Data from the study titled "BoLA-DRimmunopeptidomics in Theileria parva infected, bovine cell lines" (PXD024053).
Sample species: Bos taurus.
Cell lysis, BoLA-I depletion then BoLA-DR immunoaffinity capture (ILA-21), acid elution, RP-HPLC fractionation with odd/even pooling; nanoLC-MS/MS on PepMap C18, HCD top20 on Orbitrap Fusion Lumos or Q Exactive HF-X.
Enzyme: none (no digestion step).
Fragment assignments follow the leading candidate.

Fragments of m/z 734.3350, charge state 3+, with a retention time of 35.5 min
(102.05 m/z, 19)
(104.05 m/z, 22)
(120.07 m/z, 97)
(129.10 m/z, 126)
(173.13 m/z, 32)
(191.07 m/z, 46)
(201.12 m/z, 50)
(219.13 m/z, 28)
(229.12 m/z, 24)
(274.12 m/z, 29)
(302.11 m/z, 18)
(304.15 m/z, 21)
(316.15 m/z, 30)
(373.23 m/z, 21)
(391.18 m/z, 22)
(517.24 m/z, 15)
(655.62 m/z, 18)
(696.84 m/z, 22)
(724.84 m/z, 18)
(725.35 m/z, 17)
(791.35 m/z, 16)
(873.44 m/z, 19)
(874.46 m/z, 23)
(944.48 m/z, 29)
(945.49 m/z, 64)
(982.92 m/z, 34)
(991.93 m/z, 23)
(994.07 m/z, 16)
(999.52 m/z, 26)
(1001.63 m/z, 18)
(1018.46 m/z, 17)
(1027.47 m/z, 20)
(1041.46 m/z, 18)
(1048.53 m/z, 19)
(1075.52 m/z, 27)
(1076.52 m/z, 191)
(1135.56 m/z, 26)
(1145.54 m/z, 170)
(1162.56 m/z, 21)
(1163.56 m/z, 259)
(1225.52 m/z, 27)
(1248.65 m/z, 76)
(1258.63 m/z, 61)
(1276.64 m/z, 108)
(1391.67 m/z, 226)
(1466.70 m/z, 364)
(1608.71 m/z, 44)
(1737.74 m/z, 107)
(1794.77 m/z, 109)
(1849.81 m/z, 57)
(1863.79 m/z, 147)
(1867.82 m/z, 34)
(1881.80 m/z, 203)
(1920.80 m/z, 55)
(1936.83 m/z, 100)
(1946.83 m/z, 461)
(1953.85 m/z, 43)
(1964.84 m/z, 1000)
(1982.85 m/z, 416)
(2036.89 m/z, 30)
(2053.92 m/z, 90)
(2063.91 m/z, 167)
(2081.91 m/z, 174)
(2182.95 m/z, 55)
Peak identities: 120.07 -> y1+ +T; 219.13 -> y2+ +V; 302.11 -> b2+ +DW; 517.24 -> b4+ +KS; 1608.71 -> b14+; 1737.74 -> b15+ +E; 1794.77 -> b16+ +G; 1881.80 -> b17+ +S; 1982.85 -> b18+ +T; 991.93 -> b18++; 2081.91 -> b19+ +V; 1041.46 -> b19++; 102.05 -> y1-H2O+; 201.12 -> y2-H2O+; 1863.79 -> b17-H2O+; 1964.84 -> b18-H2O+; 982.92 -> b18-H2O++; 2063.91 -> b19-H2O+; 274.12 -> a2+; 2053.92 -> a19+; 229.12 -> int. EV
Candidate: DWKSKGSYSCEVTHEGSTVT
Certainty: fairly confident, 90%
Mods: none
Chemical formula: C93H141N25O35S
Mass error: +4.0 ppm
Likely interfering peptide: KIMKGEADAMSLDG, 2+, precursor 733.36. Ions: 191.07 -> y2+; 304.15 -> y3+; 373.23 -> b3+; 391.18 -> y4+; 873.44 -> b8+; 944.48 -> b9+; 1075.52 -> b10+; 1162.56 -> b11+